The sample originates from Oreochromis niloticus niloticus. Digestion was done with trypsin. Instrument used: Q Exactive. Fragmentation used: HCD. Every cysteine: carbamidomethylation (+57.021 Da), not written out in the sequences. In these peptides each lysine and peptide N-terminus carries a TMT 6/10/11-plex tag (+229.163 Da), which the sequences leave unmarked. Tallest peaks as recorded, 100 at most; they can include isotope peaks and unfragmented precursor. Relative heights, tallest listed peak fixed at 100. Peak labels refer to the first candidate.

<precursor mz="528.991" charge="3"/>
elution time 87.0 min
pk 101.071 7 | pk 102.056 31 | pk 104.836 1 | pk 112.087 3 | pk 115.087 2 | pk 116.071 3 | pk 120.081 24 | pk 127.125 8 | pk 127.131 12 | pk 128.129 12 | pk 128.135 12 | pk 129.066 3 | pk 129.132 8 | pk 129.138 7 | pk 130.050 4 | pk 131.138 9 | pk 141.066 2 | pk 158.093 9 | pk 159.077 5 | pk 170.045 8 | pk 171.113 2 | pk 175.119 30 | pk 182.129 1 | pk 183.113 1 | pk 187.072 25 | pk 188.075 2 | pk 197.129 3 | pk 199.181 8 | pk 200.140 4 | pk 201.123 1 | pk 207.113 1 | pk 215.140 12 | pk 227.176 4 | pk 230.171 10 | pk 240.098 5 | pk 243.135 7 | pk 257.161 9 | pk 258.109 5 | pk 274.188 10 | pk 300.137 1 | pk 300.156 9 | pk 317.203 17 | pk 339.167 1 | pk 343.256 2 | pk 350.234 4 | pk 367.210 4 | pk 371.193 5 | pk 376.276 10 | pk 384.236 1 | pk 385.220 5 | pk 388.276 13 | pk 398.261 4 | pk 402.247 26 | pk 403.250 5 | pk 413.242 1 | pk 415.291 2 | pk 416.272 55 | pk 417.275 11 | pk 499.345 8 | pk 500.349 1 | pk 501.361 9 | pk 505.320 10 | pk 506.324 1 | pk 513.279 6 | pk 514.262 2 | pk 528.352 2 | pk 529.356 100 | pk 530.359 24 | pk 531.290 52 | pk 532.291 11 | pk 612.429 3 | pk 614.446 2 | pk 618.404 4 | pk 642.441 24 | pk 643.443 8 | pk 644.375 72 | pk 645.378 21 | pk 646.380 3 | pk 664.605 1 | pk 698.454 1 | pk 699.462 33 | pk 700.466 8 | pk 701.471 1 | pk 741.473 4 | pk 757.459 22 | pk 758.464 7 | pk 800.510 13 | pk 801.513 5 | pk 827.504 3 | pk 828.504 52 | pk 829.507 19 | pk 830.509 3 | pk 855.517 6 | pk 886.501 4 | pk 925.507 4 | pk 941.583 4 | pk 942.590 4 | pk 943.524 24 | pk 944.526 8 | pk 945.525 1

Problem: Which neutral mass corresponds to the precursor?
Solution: 1583.951 Da, calculated as (m/z − 1.00728) × 3.

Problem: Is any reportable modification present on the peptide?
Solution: No, nothing to report.

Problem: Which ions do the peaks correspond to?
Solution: {"101.071": "immonium Q", "102.056": "immonium E", "112.087": "immonium R-NH3", "127.125": "reporter ion", "127.131": "reporter ion", "128.129": "reporter ion", "128.135": "reporter ion", "129.132": "reporter ion", "129.138": "reporter ion", "131.138": "reporter ion", "158.093": "y1-NH3", "159.077": "internal GE-CO", "171.113": "internal IG", "175.119": "y1", "187.072": "internal GE", "188.075": "internal GE iso1", "199.181": "internal LI-CO", "215.140": "internal EI-CO", "227.176": "internal LI", "230.171": "tag ion", "240.098": "internal EQ-H2O", "243.135": "internal EI", "257.161": "y2-NH3", "258.109": "internal EQ", "274.188": "y2", "300.156": "internal IGE", "317.203": "b1", "371.193": "internal LEQ", "384.236": "y3-H2O", "385.220": "y3-NH3", "388.276": "a2", "398.261": "b2-H2O", "402.247": "y3", "403.250": "y3 iso1", "413.242": "internal LIGE", "416.272": "b2", "417.275": "b2 iso1", "501.361": "a3", "513.279": "y4-H2O", "514.262": "y4-NH3", "531.290": "y4", "532.291": "y4 iso1", "614.446": "a4", "642.441": "b4", "643.443": "b4 iso1", "644.375": "y5", "645.378": "y5 iso1", "646.380": "y5 iso2", "699.462": "b5", "700.466": "b5 iso1", "701.471": "b5 iso2", "757.459": "y6", "758.464": "y6 iso1", "800.510": "a6", "801.513": "a6 iso1", "828.504": "b6", "829.507": "b6 iso1", "830.509": "b6 iso2", "886.501": "y7", "925.507": "y8-H2O", "941.583": "b7", "942.590": "b7 iso1", "943.524": "y8", "944.526": "y8 iso1", "945.525": "y8 iso2"}

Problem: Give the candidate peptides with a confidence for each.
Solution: SVLIGEILEQVR
Conf.: 0.99
Probably co-isolated: IGVIENLLEK [z=3] - y1 376.276, b3 499.345, y2 505.320, b4 612.429, y3 618.404, b5 741.473, b6 855.517